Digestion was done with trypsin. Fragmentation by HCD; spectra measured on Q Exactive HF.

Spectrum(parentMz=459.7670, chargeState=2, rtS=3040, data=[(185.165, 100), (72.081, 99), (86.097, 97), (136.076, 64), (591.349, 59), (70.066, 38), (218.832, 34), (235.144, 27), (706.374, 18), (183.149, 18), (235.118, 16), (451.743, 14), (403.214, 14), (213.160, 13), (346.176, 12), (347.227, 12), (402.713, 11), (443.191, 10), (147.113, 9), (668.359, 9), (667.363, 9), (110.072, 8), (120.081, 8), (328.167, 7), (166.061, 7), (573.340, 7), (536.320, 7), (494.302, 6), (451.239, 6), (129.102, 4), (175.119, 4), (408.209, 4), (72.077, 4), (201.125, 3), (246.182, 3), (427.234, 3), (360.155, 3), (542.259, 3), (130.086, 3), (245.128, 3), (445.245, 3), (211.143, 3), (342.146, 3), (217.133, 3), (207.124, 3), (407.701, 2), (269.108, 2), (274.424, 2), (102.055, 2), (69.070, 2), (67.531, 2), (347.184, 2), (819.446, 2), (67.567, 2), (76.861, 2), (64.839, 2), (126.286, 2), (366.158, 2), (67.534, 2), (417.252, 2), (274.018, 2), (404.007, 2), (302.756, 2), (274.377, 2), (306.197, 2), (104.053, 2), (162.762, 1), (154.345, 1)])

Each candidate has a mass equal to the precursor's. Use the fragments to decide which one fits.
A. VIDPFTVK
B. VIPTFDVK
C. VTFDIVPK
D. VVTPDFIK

Option A.

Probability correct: 0.99
Fragment annotation: y1 147.11; y2 246.18; y3 347.23; y4 494.30; y5 591.35; y6 706.37; b2 213.16; y1-H2O 129.10; y1-NH3 130.09; y5-H2O 573.34; a2 185.17; TV internal 201.13; PF-CO internal 217.13; PF internal 245.13; PFT-H2O internal 328.17; PFT internal 346.18; DPF internal 360.16; PFTV internal 445.25; imm P 70.07; imm V 72.08; imm L/I 86.10; imm F 120.08